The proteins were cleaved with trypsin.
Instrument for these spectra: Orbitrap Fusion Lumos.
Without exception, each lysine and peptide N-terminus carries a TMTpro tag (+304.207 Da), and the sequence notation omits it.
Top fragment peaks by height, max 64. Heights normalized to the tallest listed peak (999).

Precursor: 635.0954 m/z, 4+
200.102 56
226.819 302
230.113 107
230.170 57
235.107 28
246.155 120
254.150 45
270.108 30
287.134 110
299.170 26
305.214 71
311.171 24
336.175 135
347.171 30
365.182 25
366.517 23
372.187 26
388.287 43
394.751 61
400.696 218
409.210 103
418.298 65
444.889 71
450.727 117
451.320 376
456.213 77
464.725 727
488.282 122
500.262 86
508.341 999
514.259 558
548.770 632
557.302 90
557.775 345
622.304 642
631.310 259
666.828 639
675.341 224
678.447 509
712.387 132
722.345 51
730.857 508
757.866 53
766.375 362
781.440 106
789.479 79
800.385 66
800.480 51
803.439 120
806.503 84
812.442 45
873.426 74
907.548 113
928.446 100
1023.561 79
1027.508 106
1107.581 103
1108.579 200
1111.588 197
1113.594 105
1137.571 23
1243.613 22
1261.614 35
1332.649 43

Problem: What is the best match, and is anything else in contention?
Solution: DHNEQVSFAQAVTQGLGK
ID confidence: 99%
Also possible: none close

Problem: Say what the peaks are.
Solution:
y2 508.34
b5++ 464.73
b8-H2O++ 622.30
b9++ 666.83
b7-H2O++ 548.77
b6++ 514.26
y4 678.45
b10++ 730.86
y1 451.32
b11++ 766.38
b7++ 557.78
b8++ 631.31
b4++ 400.70
b3++ 336.18
y6 907.55
int. TQG 287.13
int. TQ 230.11
b6 1027.51
b5 928.45
b2 557.30
y5 806.50
y5-NH3 789.48
b5-NH3++ 456.21
tag ion 305.21
b4 800.39
int. AQ 200.10
b11-NH3++ 757.87
b10-NH3++ 722.35
b9 1332.65
b8 1261.61
int. FAQ 347.17
int. SF 235.11
int. QAV 299.17

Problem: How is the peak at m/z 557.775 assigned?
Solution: Assignment for m/z 557.775: b7++, i.e. the first 7 residues (DHNEQVS), charge 2+.